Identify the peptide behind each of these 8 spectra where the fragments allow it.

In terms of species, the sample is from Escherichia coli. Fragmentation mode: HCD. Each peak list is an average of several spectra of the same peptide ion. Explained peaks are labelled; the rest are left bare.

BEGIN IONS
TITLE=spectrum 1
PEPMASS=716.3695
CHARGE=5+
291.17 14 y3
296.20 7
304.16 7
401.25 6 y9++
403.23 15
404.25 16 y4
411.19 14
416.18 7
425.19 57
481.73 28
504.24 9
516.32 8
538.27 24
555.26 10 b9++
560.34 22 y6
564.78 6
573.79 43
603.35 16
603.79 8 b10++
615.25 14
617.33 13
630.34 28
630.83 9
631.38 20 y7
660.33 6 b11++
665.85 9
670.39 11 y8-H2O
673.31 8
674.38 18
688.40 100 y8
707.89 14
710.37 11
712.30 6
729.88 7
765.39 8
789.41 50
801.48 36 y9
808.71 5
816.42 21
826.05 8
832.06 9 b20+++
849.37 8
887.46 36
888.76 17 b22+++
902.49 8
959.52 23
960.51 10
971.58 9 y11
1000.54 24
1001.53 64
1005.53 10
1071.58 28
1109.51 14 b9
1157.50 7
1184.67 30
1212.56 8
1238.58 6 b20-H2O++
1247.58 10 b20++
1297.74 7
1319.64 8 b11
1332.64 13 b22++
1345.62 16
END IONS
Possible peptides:
1. IQQNSSHWQPLPEYHREDFTIGILGAGVLGSK | probable, 90%
Formula: C161H245N45O48 | Monoisotopic mass: 3576.8114 Da | Backbone bonds with an ion: 12 of 31 | From protein: Glyoxylate/hydroxypyruvate reductase A (ghrA, P75913) | Organism: Escherichia coli | Order not fixed by the main ion series: I1-Q9, P12-T20, G27-V28, G30-K32

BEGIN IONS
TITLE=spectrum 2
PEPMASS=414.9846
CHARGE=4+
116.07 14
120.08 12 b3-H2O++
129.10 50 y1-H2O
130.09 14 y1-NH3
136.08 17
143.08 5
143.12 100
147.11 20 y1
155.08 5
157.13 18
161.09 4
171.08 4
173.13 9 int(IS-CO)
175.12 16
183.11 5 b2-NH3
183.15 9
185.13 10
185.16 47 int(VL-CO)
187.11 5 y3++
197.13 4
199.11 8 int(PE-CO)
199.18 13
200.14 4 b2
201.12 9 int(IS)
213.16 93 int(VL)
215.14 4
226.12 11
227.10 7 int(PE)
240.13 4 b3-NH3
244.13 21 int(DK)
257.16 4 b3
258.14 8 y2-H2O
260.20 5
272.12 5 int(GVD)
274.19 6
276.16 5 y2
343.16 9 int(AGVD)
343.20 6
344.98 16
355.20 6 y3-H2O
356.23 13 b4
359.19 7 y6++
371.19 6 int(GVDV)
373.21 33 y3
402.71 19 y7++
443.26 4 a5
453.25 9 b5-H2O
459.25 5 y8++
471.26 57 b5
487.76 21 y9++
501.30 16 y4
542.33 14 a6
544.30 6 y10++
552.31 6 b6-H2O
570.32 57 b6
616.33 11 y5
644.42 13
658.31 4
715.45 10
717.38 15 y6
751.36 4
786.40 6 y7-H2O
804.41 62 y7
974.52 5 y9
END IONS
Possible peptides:
1. KAGVDVLGISTDKPEK | confident, 99%
Formula: C72H125N19O25 | Monoisotopic mass: 1655.9094 Da | Backbone bonds with an ion: 14 of 15 | From protein: Peroxiredoxin Bcp (bcp, P0AE52) | Organism: Escherichia coli | Order not fixed by the main ion series: K1-A2

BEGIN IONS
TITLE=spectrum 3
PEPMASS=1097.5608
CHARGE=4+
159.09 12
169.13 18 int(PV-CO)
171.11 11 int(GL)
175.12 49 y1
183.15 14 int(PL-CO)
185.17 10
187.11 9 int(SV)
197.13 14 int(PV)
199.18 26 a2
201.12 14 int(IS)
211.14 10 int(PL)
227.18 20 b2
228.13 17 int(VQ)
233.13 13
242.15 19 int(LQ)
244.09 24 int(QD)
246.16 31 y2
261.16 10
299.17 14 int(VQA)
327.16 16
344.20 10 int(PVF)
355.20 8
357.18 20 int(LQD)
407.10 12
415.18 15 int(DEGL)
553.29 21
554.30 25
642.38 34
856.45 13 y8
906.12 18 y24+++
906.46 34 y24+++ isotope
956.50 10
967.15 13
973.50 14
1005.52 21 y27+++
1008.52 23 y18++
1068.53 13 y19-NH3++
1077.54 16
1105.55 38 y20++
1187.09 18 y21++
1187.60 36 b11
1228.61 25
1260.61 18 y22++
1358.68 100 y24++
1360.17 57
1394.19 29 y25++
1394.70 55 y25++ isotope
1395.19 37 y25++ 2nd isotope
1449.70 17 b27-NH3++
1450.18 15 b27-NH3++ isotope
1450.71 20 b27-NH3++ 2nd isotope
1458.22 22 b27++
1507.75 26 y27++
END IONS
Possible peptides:
1. ILQDEGLM(ox)ISASVVQAPVFYGHAQMVNFEALRPLAAEEAR | probable, 90%
Formula: C195H308N52O59S2 | Monoisotopic mass: 4386.2141 Da | Backbone bonds with an ion: 13 of 39 | From protein: USG-1 protein (usg, P08390) | Organism: Escherichia coli | Order not fixed by the main ion series: Q3-A11, S12-V13, V14-Q15, P17-V18, G21-H22, A23-N27, F28-R32, P33-E38

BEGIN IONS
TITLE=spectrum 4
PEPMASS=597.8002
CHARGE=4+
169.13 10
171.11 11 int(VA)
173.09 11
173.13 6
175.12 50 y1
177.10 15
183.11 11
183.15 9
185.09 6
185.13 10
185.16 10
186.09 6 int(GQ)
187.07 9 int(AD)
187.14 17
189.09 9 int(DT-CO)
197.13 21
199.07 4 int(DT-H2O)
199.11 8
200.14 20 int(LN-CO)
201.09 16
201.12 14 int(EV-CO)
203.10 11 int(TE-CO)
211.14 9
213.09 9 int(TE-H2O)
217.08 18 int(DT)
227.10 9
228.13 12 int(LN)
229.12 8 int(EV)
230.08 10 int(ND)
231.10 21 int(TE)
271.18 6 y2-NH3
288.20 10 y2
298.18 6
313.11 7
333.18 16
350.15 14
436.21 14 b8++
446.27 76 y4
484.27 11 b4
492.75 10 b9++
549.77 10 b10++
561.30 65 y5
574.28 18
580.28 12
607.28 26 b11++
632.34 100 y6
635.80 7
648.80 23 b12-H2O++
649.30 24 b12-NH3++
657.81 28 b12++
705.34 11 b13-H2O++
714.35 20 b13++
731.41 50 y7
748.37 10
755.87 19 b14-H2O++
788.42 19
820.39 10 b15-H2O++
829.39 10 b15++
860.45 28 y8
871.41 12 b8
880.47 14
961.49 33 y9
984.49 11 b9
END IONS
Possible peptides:
1. KFAHSN(deam)GQLNDTLTEVADGTLR | confident, 99%
Formula: C101H162N30O37 | Monoisotopic mass: 2387.1717 Da | Backbone bonds with an ion: 14 of 21 | From protein: NADPH:quinone oxidoreductase MdaB (mdaB, P0AEY5) | Organism: Escherichia coli | Order not fixed by the main ion series: K1-H4, S5-Q8, G19-T20

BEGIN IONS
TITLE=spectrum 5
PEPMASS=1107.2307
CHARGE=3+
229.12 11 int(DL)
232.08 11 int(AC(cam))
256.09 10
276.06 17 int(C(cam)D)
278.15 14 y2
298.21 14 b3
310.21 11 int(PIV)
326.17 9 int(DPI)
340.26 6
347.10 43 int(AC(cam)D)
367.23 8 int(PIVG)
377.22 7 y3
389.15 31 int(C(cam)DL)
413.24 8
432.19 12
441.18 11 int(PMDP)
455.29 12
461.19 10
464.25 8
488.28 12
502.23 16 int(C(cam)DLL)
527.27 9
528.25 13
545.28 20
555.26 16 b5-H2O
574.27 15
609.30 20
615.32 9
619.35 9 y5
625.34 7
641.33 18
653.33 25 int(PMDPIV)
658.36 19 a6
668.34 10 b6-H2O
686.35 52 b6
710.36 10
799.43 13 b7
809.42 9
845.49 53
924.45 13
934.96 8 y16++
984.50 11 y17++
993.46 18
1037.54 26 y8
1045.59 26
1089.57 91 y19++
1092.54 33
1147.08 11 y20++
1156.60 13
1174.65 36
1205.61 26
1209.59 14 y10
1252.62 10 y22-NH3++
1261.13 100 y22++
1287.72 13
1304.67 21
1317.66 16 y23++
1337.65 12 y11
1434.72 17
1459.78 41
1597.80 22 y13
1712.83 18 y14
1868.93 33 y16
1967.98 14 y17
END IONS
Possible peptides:
1. IIAC(cam)DLLPMDPIVGVDFLQGDFRDELVMK | confident, 99%
Formula: C149H239N35O44S3 | Monoisotopic mass: 3318.6702 Da | Backbone bonds with an ion: 15 of 28 | From protein: Ribosomal RNA large subunit methyltransferase E (rlmE, P0C0R7) | Organism: Escherichia coli | Order not fixed by the main ion series: I1-A3, C4-L6, P8-M9, P11-I12, G14-V15, F17-L18, G20-D21, F22-D24, E25-L26, M28-K29

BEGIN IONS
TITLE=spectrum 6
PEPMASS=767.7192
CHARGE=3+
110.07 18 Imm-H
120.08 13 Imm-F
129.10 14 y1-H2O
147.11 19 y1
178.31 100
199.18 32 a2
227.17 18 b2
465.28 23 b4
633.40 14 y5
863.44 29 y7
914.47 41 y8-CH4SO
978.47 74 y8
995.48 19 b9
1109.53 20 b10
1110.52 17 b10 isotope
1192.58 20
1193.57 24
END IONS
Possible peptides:
1. IITHPNFN(deam)GNTLDN(deam)DIM(ox)LIK | likely, 70%
2. IITHPN(deam)FNGNTLDN(deam)DIM(ox)LIK | unlikely, 15%
3. another sequence or form | unlikely, 15%
The doubt is over which residue is modified.

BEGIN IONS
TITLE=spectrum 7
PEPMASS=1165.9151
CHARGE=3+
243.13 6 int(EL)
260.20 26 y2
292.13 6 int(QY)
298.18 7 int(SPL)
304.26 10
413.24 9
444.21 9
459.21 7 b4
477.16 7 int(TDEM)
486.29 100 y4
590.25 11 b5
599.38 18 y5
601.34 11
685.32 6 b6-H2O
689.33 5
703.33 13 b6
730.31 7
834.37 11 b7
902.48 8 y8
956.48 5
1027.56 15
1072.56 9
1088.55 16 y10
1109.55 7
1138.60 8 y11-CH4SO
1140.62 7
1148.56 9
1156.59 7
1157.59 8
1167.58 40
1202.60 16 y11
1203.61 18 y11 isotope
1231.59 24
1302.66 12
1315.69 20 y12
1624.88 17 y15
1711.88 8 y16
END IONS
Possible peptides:
1. ITDEMLMSASETLAQYSPLVLNGEGM(ox)VLPELK | probable, 90%
Formula: C152H251N35O52S3 | Monoisotopic mass: 3494.7234 Da | Backbone bonds with an ion: 13 of 31 | From protein: NAD-dependent malic enzyme (maeA, P26616) | Organism: Escherichia coli | Order not fixed by the main ion series: I1-E4, S8-Y16, P18-V20, G23-E24, G25-V27, P29-E30, L31-K32

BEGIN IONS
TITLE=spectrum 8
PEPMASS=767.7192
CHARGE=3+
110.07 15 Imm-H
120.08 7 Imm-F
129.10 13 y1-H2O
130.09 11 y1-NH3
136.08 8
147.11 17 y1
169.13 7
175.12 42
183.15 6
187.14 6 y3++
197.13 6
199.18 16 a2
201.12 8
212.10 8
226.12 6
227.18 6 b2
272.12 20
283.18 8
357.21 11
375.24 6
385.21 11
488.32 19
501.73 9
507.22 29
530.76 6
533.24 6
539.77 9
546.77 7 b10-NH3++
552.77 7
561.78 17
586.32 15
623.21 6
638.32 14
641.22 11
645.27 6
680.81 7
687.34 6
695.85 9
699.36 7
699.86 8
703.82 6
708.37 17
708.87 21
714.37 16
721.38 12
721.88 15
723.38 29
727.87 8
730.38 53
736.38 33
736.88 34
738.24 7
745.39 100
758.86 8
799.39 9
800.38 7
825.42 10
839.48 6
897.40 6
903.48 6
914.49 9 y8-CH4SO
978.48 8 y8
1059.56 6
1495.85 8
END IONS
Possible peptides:
1. IITHPNFN(deam)GNTLDN(deam)DIM(ox)LIK | unlikely, 35%
2. IITHPNFNGN(deam)TLDN(deam)DIM(ox)LIK | unlikely, 10%
3. another sequence or form | possible, 55%
The doubt is over which residue is modified.